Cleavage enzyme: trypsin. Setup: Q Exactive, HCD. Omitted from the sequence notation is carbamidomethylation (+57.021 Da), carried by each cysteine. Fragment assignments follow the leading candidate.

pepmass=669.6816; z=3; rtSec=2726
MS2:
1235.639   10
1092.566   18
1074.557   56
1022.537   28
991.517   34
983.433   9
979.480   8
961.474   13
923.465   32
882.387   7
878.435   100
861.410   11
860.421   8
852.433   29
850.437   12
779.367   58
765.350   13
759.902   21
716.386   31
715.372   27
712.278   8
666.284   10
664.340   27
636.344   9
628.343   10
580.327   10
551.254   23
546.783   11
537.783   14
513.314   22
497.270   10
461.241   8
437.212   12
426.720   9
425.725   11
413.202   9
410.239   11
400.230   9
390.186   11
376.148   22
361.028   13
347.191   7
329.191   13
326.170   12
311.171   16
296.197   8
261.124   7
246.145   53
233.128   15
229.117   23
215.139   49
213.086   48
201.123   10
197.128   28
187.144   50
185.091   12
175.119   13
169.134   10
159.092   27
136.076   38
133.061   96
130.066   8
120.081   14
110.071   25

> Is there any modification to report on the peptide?
Nope.

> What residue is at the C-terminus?
R (arginine).

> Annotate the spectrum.
y1 (175.119), y3 (329.191), y4 (400.230), y5 (513.314), y6 (628.343), y7 (715.372), y8 (852.433), y8++ (426.720), y9 (923.465), y10 (1022.537), y12 (1235.639), y14++ (716.386), y15++ (759.902), b2 (261.124), b3 (376.148), a2 (233.128), internal PVN (311.171), internal PDI (326.170), internal PVNV (410.239), internal PDIS (413.202), imm(H) (110.071), imm(Y) (136.076)

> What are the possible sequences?
YPDISPVNVVAHSDIAPGR 0.99

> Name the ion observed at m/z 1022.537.
Ion: y10. m/z: 1022.537. Corresponds to the last 10 residues (VAHSDIAPGR), charge 1+.

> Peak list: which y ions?
y1, y3, y4, y5, y6, y7, y8, y9, y10, y12, y14 and y15.

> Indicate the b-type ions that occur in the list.
b2 and b3.